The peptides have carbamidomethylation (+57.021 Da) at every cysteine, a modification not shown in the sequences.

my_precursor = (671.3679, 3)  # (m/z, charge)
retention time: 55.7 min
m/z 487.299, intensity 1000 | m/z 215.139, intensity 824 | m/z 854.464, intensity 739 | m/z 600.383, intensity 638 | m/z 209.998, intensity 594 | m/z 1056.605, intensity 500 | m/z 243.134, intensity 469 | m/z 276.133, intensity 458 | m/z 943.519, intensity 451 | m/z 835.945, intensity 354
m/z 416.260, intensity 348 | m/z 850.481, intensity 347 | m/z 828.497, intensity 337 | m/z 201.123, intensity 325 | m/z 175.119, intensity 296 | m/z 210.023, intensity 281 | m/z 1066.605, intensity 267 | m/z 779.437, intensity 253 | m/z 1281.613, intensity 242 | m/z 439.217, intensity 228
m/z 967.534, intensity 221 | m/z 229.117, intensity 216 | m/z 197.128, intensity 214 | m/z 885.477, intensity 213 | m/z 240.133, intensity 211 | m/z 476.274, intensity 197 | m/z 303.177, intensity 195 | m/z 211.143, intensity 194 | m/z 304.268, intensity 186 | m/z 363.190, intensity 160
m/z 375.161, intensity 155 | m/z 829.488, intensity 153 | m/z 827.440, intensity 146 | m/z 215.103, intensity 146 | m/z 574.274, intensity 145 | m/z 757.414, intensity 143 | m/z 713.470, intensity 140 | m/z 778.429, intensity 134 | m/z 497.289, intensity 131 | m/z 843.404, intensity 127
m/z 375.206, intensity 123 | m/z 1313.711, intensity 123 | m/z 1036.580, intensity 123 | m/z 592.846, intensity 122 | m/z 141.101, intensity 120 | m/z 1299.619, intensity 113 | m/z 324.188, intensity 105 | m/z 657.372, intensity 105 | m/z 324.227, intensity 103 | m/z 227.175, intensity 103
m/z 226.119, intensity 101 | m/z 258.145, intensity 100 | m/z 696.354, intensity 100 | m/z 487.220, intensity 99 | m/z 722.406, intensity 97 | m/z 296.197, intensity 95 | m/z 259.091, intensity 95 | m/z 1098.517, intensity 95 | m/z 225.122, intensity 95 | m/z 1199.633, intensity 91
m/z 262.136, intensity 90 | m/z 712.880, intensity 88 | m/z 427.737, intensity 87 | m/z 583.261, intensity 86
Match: ELVDLEEKLDDLLALQR
ID confidence: 99%
Modifications: none | Elemental formula: C88H150N22O31 | Bond coverage: 14 of 16 | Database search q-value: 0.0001 | From protein: Transmembrane protein (TGGT1_241240, S7USD1) | Location: 84-100 | Neutral mass: 2011.082 Da
Interpreted peaks: 487.299 y4; 215.139 a2; 600.383 y5; 1056.605 y9; 243.134 b2; 943.519 y8; 835.945 y14²⁺; 416.260 y3; 828.497 y7; 201.123 internal-DL-CO; 175.119 y1; 1281.613 b11-H2O; 439.217 b4-H2O; 229.117 internal-DL; 885.477 y15²⁺; 240.133 internal-EK-H2O; 303.177 y2; 827.440 y14-NH3²⁺; 215.103 internal-VD; 713.470 y6; 778.429 y13²⁺; 592.846 y10²⁺; 1299.619 b11; 324.188 b3-H2O; 657.372 y11²⁺; 227.175 internal-LL; 258.145 internal-EK; 259.091 internal-EE; 225.122 b2-H2O; 712.880 y12-H2O²⁺

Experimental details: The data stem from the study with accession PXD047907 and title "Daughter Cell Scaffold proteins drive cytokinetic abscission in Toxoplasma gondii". Species sampled: Toxoplasma gondii GT1. Sample details: material: tachyzoites. Digestion of the proteins employed trypsin. Instrument | Q Exactive.